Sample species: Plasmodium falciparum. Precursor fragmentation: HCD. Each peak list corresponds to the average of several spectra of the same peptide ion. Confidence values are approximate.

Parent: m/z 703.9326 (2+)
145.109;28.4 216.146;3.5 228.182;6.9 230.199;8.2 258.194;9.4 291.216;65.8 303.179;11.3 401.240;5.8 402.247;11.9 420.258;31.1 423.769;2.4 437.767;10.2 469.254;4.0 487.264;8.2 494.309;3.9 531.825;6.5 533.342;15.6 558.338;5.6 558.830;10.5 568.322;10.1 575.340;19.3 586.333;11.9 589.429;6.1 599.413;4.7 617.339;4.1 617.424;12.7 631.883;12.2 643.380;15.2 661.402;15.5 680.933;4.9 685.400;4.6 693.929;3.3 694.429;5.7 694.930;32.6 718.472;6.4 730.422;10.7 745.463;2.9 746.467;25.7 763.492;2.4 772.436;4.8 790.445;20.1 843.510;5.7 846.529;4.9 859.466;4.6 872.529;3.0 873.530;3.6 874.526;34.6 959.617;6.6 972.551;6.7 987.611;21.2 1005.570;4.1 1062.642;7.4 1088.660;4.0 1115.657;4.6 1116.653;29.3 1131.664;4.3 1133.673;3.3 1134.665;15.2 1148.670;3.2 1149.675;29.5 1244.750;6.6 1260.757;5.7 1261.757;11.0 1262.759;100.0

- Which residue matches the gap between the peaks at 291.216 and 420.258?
  Spacing 129.042 -> glutamate (E), residue mass 129.043.

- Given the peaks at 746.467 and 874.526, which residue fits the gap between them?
  The gap amounts to 128.059; the matching residue is glutamine (Q) at residue mass 128.059.

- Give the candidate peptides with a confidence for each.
  [iTRAQ4plex]-LSK[iTRAQ4plex]EQIEK[iTRAQ4plex] [very strong, 99%]

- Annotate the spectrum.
  291.216 y1; 420.258 y2; 533.342 y3; 661.402 y4; 790.445 y5; 1062.642 y6; 531.825 y6^2+; 1149.675 y7; 575.340 y7^2+; 258.194 b1; 617.424 b3; 746.467 b4; 874.526 b5; 437.767 b5^2+; 987.611 b6; 494.309 b6^2+; 1116.653 b7; 558.830 b7^2+; 402.247 y2-H2O; 772.436 y5-H2O; 1131.664 y7-H2O; 599.413 b3-H2O; 230.199 a1; 589.429 a3; 718.472 a4; 846.529 a5; 959.617 a6; 1088.660 a7; 694.930 p-H2O^2+; 617.339 internal-SK[iTRAQ4plex]EQ; 145.109 tag ion